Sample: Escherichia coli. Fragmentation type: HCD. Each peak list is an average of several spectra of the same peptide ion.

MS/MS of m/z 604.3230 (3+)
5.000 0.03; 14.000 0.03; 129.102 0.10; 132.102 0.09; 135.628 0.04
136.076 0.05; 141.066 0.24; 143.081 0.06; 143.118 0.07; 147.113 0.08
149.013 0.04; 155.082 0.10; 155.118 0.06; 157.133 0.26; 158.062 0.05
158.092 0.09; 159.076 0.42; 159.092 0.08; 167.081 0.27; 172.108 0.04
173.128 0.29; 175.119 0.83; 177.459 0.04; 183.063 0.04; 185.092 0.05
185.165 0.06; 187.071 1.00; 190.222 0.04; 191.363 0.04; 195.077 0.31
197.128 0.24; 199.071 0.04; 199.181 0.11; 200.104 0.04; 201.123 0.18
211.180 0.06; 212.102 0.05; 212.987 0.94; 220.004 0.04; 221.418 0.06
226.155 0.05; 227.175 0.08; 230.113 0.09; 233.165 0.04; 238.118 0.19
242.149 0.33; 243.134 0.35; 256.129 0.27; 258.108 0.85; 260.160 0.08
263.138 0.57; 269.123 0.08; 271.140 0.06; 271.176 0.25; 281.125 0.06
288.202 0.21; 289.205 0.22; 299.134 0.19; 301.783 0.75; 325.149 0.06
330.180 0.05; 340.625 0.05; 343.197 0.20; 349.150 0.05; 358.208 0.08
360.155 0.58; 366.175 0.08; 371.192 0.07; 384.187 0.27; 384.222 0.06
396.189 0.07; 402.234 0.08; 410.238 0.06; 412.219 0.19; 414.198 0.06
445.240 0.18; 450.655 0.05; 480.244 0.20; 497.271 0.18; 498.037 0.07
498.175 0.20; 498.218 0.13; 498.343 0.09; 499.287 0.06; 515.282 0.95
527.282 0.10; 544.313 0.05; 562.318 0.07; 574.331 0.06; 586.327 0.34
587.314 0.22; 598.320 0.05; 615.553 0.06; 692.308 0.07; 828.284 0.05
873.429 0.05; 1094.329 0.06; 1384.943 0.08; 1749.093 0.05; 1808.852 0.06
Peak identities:
187.071  b2
515.282  y5
258.108  b3
159.076  a2
243.134  y2-NH3
242.149  y2-H2O
384.187  internal-PGTQ
256.129  internal-PGT
343.197  y3-H2O
238.118  internal-PGT-H2O
497.271  y5-H2O
527.282  b6
230.113  a3
132.102  y1
260.160  y2
371.192  b4
271.140  internal-AAQ
384.222  internal-IAAQ
499.287  a6
598.320  precursor-H2O+++
Peptide call: GEAIGVIAAQSIGEPGTQL
Match probability: 90%
Modified residues: none
Chemical formula: C78H131N21O28
Matched intensity: 34%
From protein: DNA-directed RNA polymerase subunit beta' (rpoC, P0A8T7)
Organism: Escherichia coli